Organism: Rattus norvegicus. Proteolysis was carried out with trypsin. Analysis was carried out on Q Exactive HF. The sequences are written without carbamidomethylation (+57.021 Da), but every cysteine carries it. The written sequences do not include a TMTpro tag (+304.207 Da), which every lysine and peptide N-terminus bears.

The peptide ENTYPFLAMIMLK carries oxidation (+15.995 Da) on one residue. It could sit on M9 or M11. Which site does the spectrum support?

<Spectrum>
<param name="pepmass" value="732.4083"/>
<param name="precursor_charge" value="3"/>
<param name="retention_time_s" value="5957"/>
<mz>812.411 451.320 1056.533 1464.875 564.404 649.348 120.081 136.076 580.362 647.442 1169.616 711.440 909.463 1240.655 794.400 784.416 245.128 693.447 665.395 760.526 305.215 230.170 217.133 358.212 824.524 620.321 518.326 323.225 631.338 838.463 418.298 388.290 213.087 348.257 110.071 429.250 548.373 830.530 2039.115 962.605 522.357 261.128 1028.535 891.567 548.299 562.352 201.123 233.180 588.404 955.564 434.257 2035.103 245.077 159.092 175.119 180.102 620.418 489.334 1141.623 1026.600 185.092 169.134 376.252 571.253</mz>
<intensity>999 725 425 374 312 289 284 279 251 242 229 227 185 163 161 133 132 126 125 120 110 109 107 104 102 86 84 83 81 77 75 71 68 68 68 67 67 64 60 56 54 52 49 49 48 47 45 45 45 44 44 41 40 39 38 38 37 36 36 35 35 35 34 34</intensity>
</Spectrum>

The modification sits at M11, so the peptide is ENTYPFLAMIM[Oxidation]LK. Ion evidence (y3+ at 711.440 and y4+ at 824.524) fits M11, not M9.

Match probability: 99%
Assigned peaks: y1+ (451.320), y2+ (564.404), y3+ (711.440), y4+ (824.524), y5+ (955.564), y6+ (1026.600), b1+ (434.257), b2+ (548.299), b3+ (649.348), b4+ (812.411), b5+ (909.463), b6+ (1056.533), b7+ (1169.616), b8+ (1240.655), y3-CH4SO+ (647.442), y4-CH4SO+ (760.526), y5-CH4SO+ (891.567), y6-CH4SO+ (962.605), b3-H2O+ (631.338), b4-H2O+ (794.400), a4+ (784.416), a6+ (1028.535), a7+ (1141.623), int. PF-CO (217.133), int. PF (245.128), int. IM[Oxidation] (261.128), int. PFL (358.212), int. PFLA (429.250), immonium F (120.081), immonium Y (136.076), intact tag (305.215)